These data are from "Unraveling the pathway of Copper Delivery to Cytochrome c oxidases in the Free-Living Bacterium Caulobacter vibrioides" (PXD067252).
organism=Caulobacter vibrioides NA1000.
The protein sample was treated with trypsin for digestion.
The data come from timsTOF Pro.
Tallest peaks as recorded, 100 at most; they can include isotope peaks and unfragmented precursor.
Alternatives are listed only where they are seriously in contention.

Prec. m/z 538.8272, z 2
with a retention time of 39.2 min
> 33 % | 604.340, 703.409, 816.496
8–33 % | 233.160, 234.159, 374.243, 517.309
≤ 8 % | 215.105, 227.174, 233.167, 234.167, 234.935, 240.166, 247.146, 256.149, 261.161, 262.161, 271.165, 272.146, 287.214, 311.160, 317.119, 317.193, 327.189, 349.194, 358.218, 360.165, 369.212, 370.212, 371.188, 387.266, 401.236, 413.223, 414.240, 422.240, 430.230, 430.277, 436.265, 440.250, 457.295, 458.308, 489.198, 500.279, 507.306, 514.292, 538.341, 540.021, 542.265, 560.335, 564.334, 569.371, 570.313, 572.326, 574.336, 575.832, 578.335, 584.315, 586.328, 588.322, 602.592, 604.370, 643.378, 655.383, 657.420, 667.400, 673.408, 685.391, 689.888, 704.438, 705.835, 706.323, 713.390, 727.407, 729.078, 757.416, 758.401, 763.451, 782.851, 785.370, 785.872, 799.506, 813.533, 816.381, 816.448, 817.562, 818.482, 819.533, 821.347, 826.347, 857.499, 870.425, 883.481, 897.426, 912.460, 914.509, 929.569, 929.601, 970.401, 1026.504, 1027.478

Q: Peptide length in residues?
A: Peptide length = 10 residues.

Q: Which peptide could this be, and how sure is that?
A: FILVSSLAAR [99%]

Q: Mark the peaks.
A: 227.174 = int(IL) | 233.167 = a2 | 261.161 = b2 | 317.193 = y3 | 374.243 = b3 | 430.277 = y4 | 500.279 = y5-NH3 | 517.309 = y5 | 586.328 = y6-H2O | 604.340 = y6 | 685.391 = y7-H2O | 703.409 = y7 | 816.496 = y8 | 929.569 = y9